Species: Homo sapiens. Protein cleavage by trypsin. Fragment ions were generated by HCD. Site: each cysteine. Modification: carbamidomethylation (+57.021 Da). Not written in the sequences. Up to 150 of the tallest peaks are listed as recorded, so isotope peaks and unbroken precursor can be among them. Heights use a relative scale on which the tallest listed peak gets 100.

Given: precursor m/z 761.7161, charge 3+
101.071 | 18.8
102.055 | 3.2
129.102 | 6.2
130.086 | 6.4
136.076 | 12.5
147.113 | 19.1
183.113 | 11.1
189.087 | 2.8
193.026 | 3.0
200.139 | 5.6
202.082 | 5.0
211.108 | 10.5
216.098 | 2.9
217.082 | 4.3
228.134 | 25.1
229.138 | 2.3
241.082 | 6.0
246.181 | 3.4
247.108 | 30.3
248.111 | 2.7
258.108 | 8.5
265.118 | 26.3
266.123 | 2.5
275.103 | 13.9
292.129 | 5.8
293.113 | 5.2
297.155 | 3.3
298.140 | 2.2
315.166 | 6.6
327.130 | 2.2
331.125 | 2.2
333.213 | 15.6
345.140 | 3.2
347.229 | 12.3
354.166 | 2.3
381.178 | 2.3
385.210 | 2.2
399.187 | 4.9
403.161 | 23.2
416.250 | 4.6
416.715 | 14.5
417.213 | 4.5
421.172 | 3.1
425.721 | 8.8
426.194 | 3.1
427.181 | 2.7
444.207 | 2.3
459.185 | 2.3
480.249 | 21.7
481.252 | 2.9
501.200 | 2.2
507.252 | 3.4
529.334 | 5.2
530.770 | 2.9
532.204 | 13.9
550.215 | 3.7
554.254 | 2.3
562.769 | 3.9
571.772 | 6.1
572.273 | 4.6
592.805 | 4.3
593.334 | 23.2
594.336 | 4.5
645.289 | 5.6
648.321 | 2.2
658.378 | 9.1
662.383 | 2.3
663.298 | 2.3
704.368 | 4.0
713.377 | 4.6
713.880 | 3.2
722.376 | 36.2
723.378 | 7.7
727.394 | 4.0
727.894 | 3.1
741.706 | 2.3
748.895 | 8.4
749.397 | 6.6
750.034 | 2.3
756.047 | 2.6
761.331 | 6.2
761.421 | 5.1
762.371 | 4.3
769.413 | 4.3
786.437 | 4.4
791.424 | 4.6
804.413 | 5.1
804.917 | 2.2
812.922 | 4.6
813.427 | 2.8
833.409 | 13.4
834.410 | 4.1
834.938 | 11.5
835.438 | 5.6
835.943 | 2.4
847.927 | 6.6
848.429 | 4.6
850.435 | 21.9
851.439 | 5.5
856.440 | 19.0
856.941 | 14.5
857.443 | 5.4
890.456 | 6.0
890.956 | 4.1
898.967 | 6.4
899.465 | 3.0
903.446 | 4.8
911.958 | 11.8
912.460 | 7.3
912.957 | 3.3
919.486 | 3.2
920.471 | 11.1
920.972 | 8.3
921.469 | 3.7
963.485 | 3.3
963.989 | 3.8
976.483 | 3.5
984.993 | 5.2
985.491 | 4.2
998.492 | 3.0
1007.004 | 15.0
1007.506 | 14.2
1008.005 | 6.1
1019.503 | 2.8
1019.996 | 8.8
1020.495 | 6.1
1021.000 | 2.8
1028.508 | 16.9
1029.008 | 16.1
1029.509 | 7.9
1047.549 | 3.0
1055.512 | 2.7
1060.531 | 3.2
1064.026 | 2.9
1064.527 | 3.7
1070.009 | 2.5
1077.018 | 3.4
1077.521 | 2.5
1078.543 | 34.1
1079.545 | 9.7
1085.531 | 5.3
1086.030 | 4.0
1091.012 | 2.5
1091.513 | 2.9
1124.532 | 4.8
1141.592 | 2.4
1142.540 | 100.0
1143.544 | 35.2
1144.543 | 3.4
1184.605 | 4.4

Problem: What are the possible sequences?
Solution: LNSEQSQALQHQQ[+0.9840]ETGRSLK - 85%; else LNSEQSQALQHQQETGR[+0.9840]SLK - 5%

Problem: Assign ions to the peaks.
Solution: 228.13 b2+, 147.11 y1+, 856.44 y15++, 101.07 imm. Q, 1028.51 y18++, 1029.01 y18++ M+1, 856.94 y15++ M+1, 347.23 y3+, 911.96 y16-NH3++, 920.47 y16++, 211.11 b2-NH3+, 1020.00 y18-NH3++, 748.90 y13++, 920.97 y16++ M+1, 1029.51 y18++ M+2, 912.46 y16-NH3++ M+1, 847.93 y15-NH3++, 315.17 b3+, 749.40 y13++ M+1, 130.09 y1-NH3+, 129.10 y1-H2O+, 1020.50 y18-NH3++ M+1, 200.14 a2+, 857.44 y15++ M+2, 1085.53 y19++, 984.99 y17++, 804.41 y14-NH3++, 713.38 y12++, 812.92 y14++, 848.43 y15-NH3++ M+1, 1184.61 y10+, 592.81 y10++, 985.49 y17++ M+1, 704.37 y12-H2O++, 1086.03 y19++ M+1, 921.47 y16++ M+2, 976.48 y17-NH3++, 1077.02 y19-NH3++, 912.96 y16-NH3++ M+2, 297.16 b3-H2O+, 713.88 y12++ M+1, 102.06 imm. E, 345.14 int(SEQ), 919.49 y8+, 426.19 b4-H2O+, 1047.55 y9+, 813.43 y14++ M+1, 1019.50 y18-H2O++, 1021.00 y18-NH3++ M+2, 427.18 b4-NH3+, 756.05 prec-NH3+++, 1077.52 y19-NH3++ M+1, 554.25 b5-H2O+, 459.19 int(NSEQ), 444.21 b4+, 229.14 b2+ M+1, 327.13 int(SEQ-H2O), 648.32 y11-NH3++, 298.14 b3-NH3+, 804.92 y14-NH3++ M+1, 331.13 int(NSE)

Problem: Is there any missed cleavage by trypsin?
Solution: 1 altogether: after R17.

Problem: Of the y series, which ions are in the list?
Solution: y1, y3, y8, y9, y10, y12, y13, y14, y15, y16, y17, y18 and y19.